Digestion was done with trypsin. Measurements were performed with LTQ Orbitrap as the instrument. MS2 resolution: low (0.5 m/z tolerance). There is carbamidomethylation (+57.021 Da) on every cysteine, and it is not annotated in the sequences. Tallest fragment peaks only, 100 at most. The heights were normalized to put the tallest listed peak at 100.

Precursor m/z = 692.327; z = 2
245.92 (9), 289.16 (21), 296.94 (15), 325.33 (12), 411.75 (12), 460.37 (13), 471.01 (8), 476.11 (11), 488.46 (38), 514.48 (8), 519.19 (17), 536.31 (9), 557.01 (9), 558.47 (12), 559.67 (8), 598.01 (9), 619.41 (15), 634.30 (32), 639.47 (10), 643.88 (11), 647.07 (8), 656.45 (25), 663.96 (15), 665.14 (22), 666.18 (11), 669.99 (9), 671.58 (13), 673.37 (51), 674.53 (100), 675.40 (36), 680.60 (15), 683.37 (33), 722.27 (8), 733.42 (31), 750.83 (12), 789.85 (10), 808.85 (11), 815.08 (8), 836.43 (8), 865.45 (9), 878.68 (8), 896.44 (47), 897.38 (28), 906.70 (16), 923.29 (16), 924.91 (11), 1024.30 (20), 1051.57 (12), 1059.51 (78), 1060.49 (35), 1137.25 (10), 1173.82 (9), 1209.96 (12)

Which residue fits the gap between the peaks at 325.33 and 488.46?
The difference is 163.13, which corresponds to tyrosine (Y), residue mass 163.06.

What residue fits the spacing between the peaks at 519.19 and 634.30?
With a residue mass of 115.03, aspartate (D) matches the gap of 115.11.

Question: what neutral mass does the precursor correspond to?
M = (m/z − 1.00728) × 2 = 1382.639 Da.

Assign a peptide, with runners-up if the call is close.
1) GPGLYYVDSEGAR	99%

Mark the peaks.
1059.51 → y9
896.44 → y8
488.46 → b5
1060.49 → y9 M+1
683.37 → parent-H2O++
634.30 → y6
733.42 → y7
897.38 → y8 M+1
519.19 → y5
663.96 → y12++
460.37 → a5
325.33 → b4
865.45 → b8